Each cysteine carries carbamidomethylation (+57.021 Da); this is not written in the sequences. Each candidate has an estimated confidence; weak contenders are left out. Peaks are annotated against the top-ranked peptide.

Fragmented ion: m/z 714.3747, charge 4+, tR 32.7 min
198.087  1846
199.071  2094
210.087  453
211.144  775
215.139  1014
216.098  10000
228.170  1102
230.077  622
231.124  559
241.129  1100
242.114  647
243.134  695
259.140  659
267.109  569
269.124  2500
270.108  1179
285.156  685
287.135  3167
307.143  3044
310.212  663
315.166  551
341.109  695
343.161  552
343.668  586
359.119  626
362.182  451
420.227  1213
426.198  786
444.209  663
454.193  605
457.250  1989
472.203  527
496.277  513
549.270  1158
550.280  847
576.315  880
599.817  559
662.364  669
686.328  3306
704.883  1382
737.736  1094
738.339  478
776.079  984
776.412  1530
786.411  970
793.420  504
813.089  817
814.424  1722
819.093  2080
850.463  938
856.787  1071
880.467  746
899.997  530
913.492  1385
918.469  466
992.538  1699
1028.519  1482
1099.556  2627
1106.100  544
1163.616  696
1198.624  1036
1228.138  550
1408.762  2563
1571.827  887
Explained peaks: y2 = 307.143 | y3 = 420.227 | y4 = 549.270 | y5 = 686.328 | y5^2 = 343.668 | y6 = 814.424 | y7 = 913.492 | y7^2 = 457.250 | y8 = 1028.519 | y9 = 1099.556 | y9^2 = 550.280 | y10 = 1198.624 | y10^2 = 599.817 | y12 = 1408.762 | y12^2 = 704.883 | y13 = 1571.827 | y13^2 = 786.411 | y14^2 = 850.463 | y15^2 = 899.997 | y17^2 = 992.538 | y20^2 = 1106.100 | y20^3 = 737.736 | y21^2 = 1163.616 | y21^3 = 776.079 | y22^2 = 1228.138 | y22^3 = 819.093 | y23^3 = 856.787 | y24^3 = 880.467 | b2 = 216.098 | b3 = 287.135 | b2-H2O = 198.087 | b2-NH3 = 199.071 | b3-H2O = 269.124 | b3-NH3 = 270.108 | a3 = 259.140 | PL internal = 211.144 | IE-CO internal = 215.139 | VK internal = 228.170 | DGG internal = 230.077 | IE internal = 243.134 | HE internal = 267.109 | GQV internal = 285.156 | PLV internal = 310.212 | DGGI internal = 343.161 | EDGG internal = 359.119 | PLVAD internal = 496.277 | y21^3+i = 776.412
First choice: NTAIEDGGIGQVKYPLVADVKHEICK [firm]
Chemical formula: C125H204N34O40S | Protein match: Thioredoxin peroxidase (VSAL_I2441, B6EK71) | Position in protein: 87-112 | Stretches of unproven order: N1-T2, G7-I9, G10-Q11, P15-L16, C25-K26

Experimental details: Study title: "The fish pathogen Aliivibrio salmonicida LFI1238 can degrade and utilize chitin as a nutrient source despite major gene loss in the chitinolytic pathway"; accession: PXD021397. The sample was taken from Aliivibrio salmonicida LFI1238. The sample: strain: LFI1238; medium: minimal medium with 1% beta-chitin as sole carbon source; time: mid-exponential phase. Digestion enzyme: trypsin. Spectra were recorded on Q Exactive using HCD fragmentation.